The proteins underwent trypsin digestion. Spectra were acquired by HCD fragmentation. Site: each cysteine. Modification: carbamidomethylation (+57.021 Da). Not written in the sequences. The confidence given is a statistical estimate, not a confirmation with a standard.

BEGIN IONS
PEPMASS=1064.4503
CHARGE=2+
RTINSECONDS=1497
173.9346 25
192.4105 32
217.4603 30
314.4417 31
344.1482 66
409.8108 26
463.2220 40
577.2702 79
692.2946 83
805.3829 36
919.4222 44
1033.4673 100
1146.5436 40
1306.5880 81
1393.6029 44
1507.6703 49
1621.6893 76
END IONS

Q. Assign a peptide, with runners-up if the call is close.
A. DDIYNNSCINNIDNSNSR (near certain)

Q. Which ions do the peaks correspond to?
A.
344.1482,b3
463.2220,y4
577.2702,y5
692.2946,y6
805.3829,y7
919.4222,y8
1033.4673,y9
1146.5436,y10
1306.5880,y11
1393.6029,y12
1507.6703,y13
1621.6893,y14